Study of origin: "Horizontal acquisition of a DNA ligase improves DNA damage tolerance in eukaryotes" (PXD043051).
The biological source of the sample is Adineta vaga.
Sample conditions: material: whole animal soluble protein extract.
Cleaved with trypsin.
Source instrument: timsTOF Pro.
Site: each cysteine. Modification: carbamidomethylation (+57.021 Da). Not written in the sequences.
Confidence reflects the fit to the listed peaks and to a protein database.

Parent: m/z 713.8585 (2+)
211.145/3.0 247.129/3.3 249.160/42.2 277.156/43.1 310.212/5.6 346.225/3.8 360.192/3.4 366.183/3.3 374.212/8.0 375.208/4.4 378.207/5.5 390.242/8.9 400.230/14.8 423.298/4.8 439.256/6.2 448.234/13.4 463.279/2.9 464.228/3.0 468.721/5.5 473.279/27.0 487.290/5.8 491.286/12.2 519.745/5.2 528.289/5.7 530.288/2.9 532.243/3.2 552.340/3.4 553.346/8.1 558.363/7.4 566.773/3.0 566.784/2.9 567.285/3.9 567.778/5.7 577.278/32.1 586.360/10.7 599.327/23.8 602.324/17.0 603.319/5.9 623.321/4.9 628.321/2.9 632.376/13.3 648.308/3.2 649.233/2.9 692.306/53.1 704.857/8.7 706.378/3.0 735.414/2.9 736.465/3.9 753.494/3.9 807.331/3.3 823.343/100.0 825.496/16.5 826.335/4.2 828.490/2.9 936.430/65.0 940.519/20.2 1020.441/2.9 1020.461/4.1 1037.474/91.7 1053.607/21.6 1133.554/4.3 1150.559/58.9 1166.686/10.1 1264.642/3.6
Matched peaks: {"249.160": "a2+", "277.156": "b2+", "390.242": "b3+", "448.234": "y3+", "468.721": "y7++", "473.279": "b4-H2O+", "491.286": "b4+", "566.773": "y9-H2O++", "577.278": "y4+", "586.360": "b5-H2O+", "623.321": "y10-H2O++", "692.306": "y5+", "704.857": "parent-H2O++", "735.414": "b6+", "823.343": "y6+", "936.430": "y7+", "1020.441": "y8-NH3+", "1037.474": "y8+", "1133.554": "y9-NH3+", "1150.559": "y9+"}
Candidate peptides:
1. YLLTLMDECLR, probability 99%
Modified residues: only the fixed ones
Elemental formula: C62H103N15O19S2
Theoretical neutral mass: 1425.6996 Da
Error: +2.0 ppm
Explained intensity: 67%
Cleavages seen: 7 of 10
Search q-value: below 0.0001
Stretches of unproven order: Y1-L2, C9-R11